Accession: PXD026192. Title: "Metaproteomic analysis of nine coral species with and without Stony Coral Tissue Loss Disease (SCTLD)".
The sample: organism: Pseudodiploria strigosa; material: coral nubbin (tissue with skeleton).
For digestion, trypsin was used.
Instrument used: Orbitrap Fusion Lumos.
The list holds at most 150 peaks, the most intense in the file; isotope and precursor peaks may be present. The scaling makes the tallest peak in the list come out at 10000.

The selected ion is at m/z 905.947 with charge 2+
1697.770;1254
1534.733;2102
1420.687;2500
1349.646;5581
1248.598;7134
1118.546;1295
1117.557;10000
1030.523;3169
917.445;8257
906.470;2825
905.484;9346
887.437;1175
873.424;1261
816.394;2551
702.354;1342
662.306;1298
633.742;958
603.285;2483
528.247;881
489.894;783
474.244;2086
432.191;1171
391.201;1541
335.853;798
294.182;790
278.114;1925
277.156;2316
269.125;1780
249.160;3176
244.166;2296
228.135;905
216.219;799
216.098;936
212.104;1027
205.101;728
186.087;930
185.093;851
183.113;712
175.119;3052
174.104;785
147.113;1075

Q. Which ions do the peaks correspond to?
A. 175.12 = y1, 474.24 = y4, 603.29 = y5, 702.35 = y6, 816.39 = y7, 917.45 = y8, 1030.52 = y9, 1117.56 = y10, 1248.60 = y11, 1349.65 = y12, 1420.69 = y13, 1534.73 = y14, 1697.77 = y15, 277.16 = b2, 391.20 = b3, 249.16 = a2, 186.09 = int NA, 216.10 = int TN, 278.11 = int YN

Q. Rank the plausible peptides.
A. IYNATMSITNVENANR - confident, 99%

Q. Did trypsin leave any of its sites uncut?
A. None.